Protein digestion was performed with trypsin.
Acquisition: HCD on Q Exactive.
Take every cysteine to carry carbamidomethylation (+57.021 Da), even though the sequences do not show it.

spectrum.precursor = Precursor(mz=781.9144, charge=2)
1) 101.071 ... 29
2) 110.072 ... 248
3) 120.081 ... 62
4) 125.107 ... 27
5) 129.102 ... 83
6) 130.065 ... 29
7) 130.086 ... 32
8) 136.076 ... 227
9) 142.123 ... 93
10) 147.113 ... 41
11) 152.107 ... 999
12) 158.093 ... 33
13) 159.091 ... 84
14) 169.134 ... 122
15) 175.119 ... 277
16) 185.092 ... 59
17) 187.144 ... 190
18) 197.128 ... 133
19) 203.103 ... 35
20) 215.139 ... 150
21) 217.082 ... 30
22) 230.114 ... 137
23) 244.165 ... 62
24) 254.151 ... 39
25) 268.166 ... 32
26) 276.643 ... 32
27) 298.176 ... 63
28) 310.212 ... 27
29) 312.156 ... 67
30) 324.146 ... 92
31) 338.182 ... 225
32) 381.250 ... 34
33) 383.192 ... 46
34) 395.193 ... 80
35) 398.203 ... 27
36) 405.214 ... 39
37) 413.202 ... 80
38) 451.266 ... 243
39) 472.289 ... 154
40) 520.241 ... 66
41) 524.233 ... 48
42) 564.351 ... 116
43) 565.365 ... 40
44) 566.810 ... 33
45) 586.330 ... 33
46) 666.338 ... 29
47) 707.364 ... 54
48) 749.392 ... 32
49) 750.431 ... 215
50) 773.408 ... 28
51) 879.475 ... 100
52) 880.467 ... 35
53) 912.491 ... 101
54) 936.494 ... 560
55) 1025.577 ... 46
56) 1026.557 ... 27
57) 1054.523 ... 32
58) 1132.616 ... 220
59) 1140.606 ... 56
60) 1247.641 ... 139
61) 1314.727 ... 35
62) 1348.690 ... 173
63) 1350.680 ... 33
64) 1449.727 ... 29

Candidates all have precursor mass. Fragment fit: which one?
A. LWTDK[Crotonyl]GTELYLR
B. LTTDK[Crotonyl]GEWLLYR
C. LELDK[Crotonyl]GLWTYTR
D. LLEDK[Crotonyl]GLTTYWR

B, peptide LTTDK[Crotonyl]GEWLLYR. b and y ions matched to peaks: 4 for A, 13 for B, 2 for C and 2 for D.

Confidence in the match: 99%
Peak identities: imm(Y) (136.076), y1-NH3 (158.093), imm(W) (159.091), y1 (175.119), int. TT-H2O (185.092), a2 (187.144), b2-H2O (197.128), int. TT (203.103), b2 (215.139), int. TD (217.082), int. K[Crotonyl]G (254.151), b3-H2O (298.176), int. DK[Crotonyl] (312.156), y2 (338.182), int. K[Crotonyl]GE (383.192), b4-H2O (413.202), y3 (451.266), y4 (564.351), y8^2 (566.810), y5 (750.431), parent-NH3^2 (773.408), y6 (879.475), y7 (936.494), y8 (1132.616), y9 (1247.641), y10 (1348.690), y11 (1449.727)